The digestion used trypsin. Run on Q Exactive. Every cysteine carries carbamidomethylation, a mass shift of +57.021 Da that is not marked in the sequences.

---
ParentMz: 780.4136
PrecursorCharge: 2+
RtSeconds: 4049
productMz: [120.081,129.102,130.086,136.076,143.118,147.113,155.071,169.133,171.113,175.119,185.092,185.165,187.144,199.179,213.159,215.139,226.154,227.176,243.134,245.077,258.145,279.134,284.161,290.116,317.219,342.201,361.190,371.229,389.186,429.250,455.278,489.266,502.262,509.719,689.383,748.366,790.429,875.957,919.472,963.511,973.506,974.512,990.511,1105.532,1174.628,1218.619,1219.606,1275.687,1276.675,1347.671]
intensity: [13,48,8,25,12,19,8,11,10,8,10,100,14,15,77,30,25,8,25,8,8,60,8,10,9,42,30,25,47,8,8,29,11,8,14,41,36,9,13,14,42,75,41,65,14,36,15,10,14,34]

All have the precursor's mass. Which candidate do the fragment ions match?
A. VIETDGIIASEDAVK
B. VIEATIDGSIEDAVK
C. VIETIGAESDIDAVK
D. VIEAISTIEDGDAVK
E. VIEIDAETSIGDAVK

E, i.e. VIEIDAETSIGDAVK. Match counts for b and y ions: 6 for A, 6 for B, 6 for C, 7 for D and 12 for E.

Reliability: 0.99
Peak annotations: 129.102: y1-H2O, 130.086: y1-NH3, 143.118: internal-IG-CO, 147.113: y1, 171.113: internal-IG, 185.165: a2, 213.159: b2, 215.139: internal-IE-CO, 243.134: internal-IE, 258.145: internal-SIG, 317.219: y3, 342.201: b3, 489.266: y5, 689.383: y7, 790.429: y8, 919.472: y9, 990.511: y10, 1105.532: y11, 1218.619: y12, 1347.671: y13